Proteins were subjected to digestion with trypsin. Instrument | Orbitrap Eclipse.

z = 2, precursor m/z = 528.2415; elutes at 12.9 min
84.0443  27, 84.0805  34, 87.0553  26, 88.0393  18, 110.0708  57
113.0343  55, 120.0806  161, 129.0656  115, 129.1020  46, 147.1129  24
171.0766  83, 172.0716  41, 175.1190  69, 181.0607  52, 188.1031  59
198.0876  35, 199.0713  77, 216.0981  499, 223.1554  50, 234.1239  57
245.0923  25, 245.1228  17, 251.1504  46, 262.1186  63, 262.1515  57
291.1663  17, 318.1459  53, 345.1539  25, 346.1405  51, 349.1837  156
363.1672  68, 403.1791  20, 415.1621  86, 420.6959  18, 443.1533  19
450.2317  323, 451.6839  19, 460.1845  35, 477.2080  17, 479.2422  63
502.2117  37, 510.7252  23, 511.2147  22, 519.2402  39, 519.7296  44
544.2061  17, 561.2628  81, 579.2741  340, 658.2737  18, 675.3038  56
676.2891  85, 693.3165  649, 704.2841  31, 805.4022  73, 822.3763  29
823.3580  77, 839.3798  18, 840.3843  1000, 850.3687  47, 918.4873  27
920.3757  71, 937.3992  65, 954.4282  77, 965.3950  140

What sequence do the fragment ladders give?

Precursor m/z = 528.2415, charge = 2+, neutral mass = 1054.468 Da.

y series (read from the C-terminus; start 19.018, water plus a proton):
y1 175.1190: +156.1012 = R
y2 262.1515: +87.0325 = S
y3 349.1837: +87.0322 = S
y4 450.2317: +101.0480 = T
y5 579.2741: +129.0424 = E
y6 693.3165: +114.0424 = N
y7 840.3843: +147.0678 = F
y8 954.4282: +114.0439 = N
From the last y ion up to MH+: 101.05 = T

b ladder, starting at 1.007 for a proton, read from the N-terminus:
b2 216.0981: +215.0908 = perhaps N + T, or Q + S (order unknown)
b3 363.1672: +147.0691 = F
b4 477.2080: +114.0408 = N

The matched peptide is TNFNETSSR, calculated mass 1054.468 Da.

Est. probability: 0.99
Marked peaks: 175.1190 y1, 262.1515 y2, 349.1837 y3, 450.2317 y4, 579.2741 y5, 693.3165 y6, 840.3843 y7, 420.6959 y7++, 954.4282 y8, 216.0981 b2, 363.1672 b3, 477.2080 b4, 245.1228 y2-NH3, 561.2628 y5-H2O, 675.3038 y6-H2O, 676.2891 y6-NH3, 822.3763 y7-H2O, 823.3580 y7-NH3, 937.3992 y8-NH3, 198.0876 b2-H2O, 199.0713 b2-NH3, 345.1539 b3-H2O, 346.1405 b3-NH3, 460.1845 b4-NH3, 188.1031 a2, 519.2402 prec-H2O++, 519.7296 prec-NH3++, 234.1239 int(NF-CO), 262.1186 int(NF), 84.0443 E-H2O immonium, 87.0553 N immonium, 120.0806 F immonium